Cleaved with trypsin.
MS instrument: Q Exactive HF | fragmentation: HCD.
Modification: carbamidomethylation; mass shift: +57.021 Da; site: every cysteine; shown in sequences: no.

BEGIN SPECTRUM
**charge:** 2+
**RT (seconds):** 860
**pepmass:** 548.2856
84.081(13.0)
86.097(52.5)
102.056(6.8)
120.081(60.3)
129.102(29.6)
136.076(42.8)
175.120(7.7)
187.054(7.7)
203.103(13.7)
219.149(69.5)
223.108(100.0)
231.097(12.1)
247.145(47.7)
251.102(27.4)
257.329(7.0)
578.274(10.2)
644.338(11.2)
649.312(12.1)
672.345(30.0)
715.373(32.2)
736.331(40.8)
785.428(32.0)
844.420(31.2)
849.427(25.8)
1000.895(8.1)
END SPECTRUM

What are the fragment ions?
a2+ at 219.149 | Imm-F at 120.081 | Imm-L/I at 86.097 | b2+ at 247.145 | y7-CH4SO+ at 785.428 | y6-CH4SO+ at 672.345 | y7+ at 849.427 | y5+ at 649.312 | y4+ at 578.274 | y1+ at 175.120

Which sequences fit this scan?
{"VFLSAQM[+15.9949]QR": "confident"}

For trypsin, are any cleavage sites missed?
It has none.

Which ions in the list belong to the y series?
y1, y4, y5 and y7.

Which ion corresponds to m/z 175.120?
m/z 175.120 is due to y1+, that is, the last residue (R), charge 1+.